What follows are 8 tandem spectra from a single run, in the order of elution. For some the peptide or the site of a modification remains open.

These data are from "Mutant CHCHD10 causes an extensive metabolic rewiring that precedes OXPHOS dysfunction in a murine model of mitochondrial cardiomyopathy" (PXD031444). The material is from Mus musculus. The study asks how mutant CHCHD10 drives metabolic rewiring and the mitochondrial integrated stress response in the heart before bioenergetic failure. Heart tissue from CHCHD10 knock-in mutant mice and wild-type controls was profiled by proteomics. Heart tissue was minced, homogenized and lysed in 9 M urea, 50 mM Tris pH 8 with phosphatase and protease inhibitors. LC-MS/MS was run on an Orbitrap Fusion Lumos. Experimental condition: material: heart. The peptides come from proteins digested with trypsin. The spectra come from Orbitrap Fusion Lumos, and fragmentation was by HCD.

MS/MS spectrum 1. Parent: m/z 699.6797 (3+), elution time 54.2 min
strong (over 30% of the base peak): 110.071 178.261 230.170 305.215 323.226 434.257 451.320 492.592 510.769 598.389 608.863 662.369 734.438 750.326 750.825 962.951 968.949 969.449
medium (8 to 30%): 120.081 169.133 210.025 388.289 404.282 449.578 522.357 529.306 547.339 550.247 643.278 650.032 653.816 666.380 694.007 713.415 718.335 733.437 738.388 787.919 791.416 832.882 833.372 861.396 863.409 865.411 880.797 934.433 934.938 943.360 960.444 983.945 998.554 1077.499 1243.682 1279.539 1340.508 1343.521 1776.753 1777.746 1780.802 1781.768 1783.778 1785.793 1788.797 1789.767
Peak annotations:
- 120.081: imm F
- 305.215: intact tag
- 434.257: b1
- 451.320: y1
- 547.339: b2
- 598.389: y2
- 653.816: y9^2
- 662.369: b3
- 694.007: precursor-NH3^3
- 713.415: y3
- 718.335: y10^2
- 791.416: b4
- 998.554: y6
Candidates:
* [TMTpro]-ELDENGDGEVDFK[TMTpro] + a sodium ion in place of a proton (+21.982 Da) (site open) [fairly confident, 90%]

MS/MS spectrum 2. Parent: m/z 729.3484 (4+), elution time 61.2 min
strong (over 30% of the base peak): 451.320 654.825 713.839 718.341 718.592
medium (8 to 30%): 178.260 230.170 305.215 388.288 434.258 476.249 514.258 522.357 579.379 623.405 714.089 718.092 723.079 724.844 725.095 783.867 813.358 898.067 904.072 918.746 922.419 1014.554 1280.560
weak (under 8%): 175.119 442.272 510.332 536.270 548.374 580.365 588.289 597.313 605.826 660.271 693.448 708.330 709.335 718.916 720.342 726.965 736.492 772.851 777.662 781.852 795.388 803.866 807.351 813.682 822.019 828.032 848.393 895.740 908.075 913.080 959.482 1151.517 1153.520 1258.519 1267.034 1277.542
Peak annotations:
- 305.215: intact tag
- 434.258: b1
- 451.320: y1
- 476.249: b5^2
- 522.357: y2
- 536.270: y7-NH3^2
- 597.313: b7^2
- 623.405: y3
- 654.825: b8^2
- 724.844: precursor-H2O^4
- 725.095: precursor-NH3^4
- 736.492: y4
- 783.867: b10^2
- 795.388: b4
- 803.866: y11^2
- 848.393: b11^2
Candidates:
* [TMTpro]-EMTERLEDEEEMNAELTAK[TMTpro] + a calcium ion in place of two protons (+37.947 Da) (site open) [fairly confident, 90%]

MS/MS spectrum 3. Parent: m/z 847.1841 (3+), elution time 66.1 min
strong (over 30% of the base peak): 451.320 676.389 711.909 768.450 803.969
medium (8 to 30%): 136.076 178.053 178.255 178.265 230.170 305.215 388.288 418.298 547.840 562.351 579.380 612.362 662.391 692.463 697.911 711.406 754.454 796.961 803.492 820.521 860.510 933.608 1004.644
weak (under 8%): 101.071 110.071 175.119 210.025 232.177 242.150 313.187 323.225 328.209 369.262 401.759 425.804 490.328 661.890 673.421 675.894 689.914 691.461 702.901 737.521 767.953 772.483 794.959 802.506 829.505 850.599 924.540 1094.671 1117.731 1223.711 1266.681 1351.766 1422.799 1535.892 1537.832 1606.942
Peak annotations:
- 101.071: imm Q
- 242.150: internal LQ
- 305.215: intact tag
- 313.187: internal QAL
- 369.262: b1^2
- 425.804: b2^2
- 451.320: y1
- 490.328: b3^2
- 547.840: b4^2
- 562.351: y2-NH3
- 579.380: y2
- 612.362: b5^2
- 676.389: b6^2
- 692.463: y3
- 702.901: b7-H2O^2
- 711.909: b7^2
- 737.521: b1
- 768.450: b8^2
- 794.959: b9-H2O^2
- 802.506: y4-H2O
- 803.492: y4-NH3
- 803.969: b9^2
- 820.521: y4
- 850.599: b2
- 860.510: b10^2
- 924.540: b11^2
- 933.608: y5
- 1004.644: y6
- 1094.671: b4
- 1117.731: y7
- 1223.711: b5
- 1351.766: b6
- 1422.799: b7
- 1535.892: b8
- 1606.942: b9
Candidates:
* [TMTpro]-K[TMTpro]IEDEQALALQLQK[TMTpro] [confident, 99%]
Chemical formula: C95[13C]21H198N22[15N]6O33 | Mass error: +4.0 ppm | Intensity explained: 71% | Cleavages seen: 13 of 13

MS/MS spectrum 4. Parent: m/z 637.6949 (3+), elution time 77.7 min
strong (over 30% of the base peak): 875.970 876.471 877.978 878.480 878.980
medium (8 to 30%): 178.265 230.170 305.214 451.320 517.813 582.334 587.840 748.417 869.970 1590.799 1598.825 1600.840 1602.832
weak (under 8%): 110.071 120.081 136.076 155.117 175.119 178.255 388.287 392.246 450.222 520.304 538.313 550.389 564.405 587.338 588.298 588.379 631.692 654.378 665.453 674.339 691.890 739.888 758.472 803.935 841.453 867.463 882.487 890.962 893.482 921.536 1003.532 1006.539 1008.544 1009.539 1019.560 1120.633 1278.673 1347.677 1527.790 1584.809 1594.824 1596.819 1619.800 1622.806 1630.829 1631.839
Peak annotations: no assignments
Candidates: unidentified

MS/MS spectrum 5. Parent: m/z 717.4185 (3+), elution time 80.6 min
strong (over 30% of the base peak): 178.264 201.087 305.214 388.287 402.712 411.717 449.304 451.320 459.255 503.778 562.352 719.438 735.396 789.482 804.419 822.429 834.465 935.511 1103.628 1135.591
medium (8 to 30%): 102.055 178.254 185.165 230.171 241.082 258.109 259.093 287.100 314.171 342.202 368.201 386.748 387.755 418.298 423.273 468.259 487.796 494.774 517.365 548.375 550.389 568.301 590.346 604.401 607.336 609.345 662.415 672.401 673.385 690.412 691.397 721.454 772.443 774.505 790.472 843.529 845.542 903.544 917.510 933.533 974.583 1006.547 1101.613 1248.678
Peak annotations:
- 102.055: imm E
- 305.214: intact tag
- 314.171: internal LAE
- 451.320: y1
- 562.352: y2
- 607.336: b4
- 672.401: y3-H2O
- 673.385: y3-NH3
- 690.412: y3
- 735.396: b5
- 789.482: y4
- 804.419: b6-H2O
- 822.429: b6
- 917.510: b7-H2O
- 935.511: b7
- 1006.547: b8
- 1135.591: b9
- 1248.678: b10
Candidates:
* [TMTpro]-TSGGQSLAELIVQE[Dehydrated]K[TMTpro] [fairly confident, 90%]
Chemical formula: C82[13C]14H162N20[15N]4O30 | Mass error: +4.5 ppm | Intensity explained: 30% | Cleavages seen: 11 of 14

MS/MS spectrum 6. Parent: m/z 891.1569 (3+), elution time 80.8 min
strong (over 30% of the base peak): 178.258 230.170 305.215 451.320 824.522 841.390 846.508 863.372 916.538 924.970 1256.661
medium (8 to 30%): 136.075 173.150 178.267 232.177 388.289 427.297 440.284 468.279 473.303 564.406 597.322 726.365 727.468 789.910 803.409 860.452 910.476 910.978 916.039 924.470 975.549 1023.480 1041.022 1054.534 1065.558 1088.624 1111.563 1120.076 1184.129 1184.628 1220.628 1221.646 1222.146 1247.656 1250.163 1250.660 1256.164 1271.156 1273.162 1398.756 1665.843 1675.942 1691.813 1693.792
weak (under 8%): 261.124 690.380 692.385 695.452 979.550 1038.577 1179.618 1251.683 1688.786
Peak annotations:
- 136.075: imm Y
- 305.215: intact tag
- 440.284: a1
- 451.320: y1
- 468.279: b1
- 564.406: y2
- 597.322: b2
- 692.385: y11^3
- 726.365: b3
- 727.468: y3
- 824.522: y4
- 841.390: b4
- 916.039: y9^2
- 916.538: y9^2+i
- 924.470: b9^2
- 924.970: b9^2+i
- 975.549: y5
- 1054.534: b11^2
- 1088.624: y6
- 1251.683: y7
- 1256.661: b5-NH3
- 1398.756: y8
Candidates:
* [TMTpro]-YEEDK[TMTpro]FYLEPYLK[TMTpro] plus a sodium ion in place of a proton (+21.982 Da), site not determined [fairly confident, 90%]

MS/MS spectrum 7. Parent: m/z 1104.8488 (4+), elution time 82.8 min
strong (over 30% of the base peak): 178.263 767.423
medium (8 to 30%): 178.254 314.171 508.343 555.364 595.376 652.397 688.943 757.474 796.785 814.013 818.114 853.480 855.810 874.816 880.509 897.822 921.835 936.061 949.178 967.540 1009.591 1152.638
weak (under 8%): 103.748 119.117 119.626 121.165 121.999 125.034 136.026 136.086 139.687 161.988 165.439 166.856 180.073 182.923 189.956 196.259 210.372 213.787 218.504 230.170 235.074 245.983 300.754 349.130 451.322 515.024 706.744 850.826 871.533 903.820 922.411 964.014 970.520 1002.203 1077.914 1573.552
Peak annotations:
- 314.171: internal AEL
- 451.322: y1
- 508.343: y2
- 555.364: b5^2
- 595.376: y3
- 652.397: y4
- 688.943: b8^2
- 706.744: b14^3
- 757.474: b9^2
- 767.423: y5
- 814.013: b10^2
- 871.533: b11^2
- 880.509: y6
- 967.540: y7
Candidates:
* [TMTpro]-TIGTK[TMTpro]PVAHIDQFTADM[Oxidation]LGSAELAEEVSLN[Deamidated]GSGK[TMTpro] [fairly confident, 90%]
Chemical formula: C174[13C]21H318N42[15N]6O64S | Mass error: +7.0 ppm | Intensity explained: 33% | Cleavages seen: 13 of 33

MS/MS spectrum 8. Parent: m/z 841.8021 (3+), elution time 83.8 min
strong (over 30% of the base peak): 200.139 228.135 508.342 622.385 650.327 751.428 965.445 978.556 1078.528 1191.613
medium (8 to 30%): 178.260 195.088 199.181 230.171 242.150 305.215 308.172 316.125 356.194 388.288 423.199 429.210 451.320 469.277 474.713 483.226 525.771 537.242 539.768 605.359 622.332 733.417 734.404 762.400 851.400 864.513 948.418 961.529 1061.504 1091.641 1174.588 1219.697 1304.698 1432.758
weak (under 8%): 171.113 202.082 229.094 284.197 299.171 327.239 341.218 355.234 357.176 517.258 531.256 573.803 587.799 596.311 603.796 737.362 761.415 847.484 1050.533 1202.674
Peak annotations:
- 171.113: internal IG
- 195.088: b2
- 200.139: internal NI-CO
- 202.082: internal SN
- 228.135: internal NI
- 229.094: internal NN
- 242.150: internal IGA
- 284.197: internal LIG
- 299.171: internal AIN
- 305.215: intact tag
- 308.172: b3
- 316.125: internal SNN
- 341.218: internal NLL
- 355.234: internal LIGA
- 356.194: internal GAIN
- 357.176: internal NIE
- 423.199: b4
- 429.210: internal NISN
- 451.320: y1
- 474.713: b9-NH3^2
- 483.226: b9^2
- 508.342: y2
- 531.256: b10-NH3^2
- 537.242: b5
- 539.768: b10^2
- 587.799: b11-NH3^2
- 596.311: b11^2
- 605.359: y3-NH3
- 622.332: a6
- 622.385: y3
- 650.327: b6
- 733.417: y4-H2O
- 734.404: y4-NH3
- 737.362: b7
- 751.428: y4
- 847.484: y5-NH3
- 851.400: b8
- 864.513: y5
- 948.418: b9-NH3
- 961.529: y6-NH3
- 965.445: b9
- 978.556: y6
- 1050.533: a10
- 1061.504: b10-NH3
- 1078.528: b10
- 1091.641: y7
- 1174.588: b11-NH3
- 1191.613: b11
- 1202.674: y9-NH3
- 1219.697: y9
- 1304.698: b12
- 1432.758: b14
Candidates:
* GHLDNISNNLLIGAINIENGK[TMTpro] [confident, 99%]
Chemical formula: C103[13C]7H184N30[15N]2O35 | Mass error: +2.7 ppm | Intensity explained: 90% | Cleavages seen: 18 of 20